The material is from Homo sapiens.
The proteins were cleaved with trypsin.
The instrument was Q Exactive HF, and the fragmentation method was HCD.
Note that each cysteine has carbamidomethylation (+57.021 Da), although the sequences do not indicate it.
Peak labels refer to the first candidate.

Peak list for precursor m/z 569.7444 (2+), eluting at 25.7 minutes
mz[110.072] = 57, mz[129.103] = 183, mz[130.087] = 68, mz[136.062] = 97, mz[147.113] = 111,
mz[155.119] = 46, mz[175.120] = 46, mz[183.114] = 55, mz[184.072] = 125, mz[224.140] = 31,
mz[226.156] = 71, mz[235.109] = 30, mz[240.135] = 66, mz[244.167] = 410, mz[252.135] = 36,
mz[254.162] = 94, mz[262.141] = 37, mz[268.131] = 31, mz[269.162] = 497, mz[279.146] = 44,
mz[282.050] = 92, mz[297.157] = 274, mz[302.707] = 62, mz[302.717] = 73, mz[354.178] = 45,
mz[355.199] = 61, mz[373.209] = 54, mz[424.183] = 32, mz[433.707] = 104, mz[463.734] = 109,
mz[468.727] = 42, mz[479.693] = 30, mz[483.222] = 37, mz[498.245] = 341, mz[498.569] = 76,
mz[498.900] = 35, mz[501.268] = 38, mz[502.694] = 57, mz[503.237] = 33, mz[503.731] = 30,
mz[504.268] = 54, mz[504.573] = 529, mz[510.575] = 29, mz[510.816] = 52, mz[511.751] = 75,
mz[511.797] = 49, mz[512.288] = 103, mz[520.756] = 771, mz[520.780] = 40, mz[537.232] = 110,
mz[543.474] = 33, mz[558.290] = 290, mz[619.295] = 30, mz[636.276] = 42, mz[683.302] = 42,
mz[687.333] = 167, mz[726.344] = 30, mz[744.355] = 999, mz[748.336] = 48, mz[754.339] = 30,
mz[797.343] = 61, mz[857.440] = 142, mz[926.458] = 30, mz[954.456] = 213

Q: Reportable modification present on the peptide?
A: Yes. Reportable: phosphorylation on S2.

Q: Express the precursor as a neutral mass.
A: Result 1137.474 Da; calc: (m/z − 1.00728) × 2.

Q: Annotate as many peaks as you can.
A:
129.103: y1-H2O
130.087: y1-NH3
147.113: y1
184.072: b2-H3PO4
226.156: y2-H2O
244.167: y2
282.050: b2
297.157: b3-H3PO4
354.178: b4-H3PO4
355.199: y3-H2O
373.209: y3
463.734: y9-H3PO4²⁺
483.222: b5-H3PO4
501.268: y4
520.756: parent-H3PO4²⁺
558.290: y5
687.333: y6
726.344: y7-H2O
744.355: y7
797.343: b8-H3PO4
857.440: y8
926.458: y9-H3PO4

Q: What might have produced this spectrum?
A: NS(+79.97)LGEGQEPK (99%)

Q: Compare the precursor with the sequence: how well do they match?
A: We calculate m/z 569.7424, so the error is +3.4 ppm.

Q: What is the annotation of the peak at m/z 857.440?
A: At m/z 857.440 the ion is y8, which denotes the last 8 residues (LGEGQEPK), charge 1+.

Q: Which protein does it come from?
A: Rho family-interacting cell polarization regulator 2 (RIPOR2, Q9Y4F9), residues 488 to 497.

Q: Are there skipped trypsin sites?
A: No.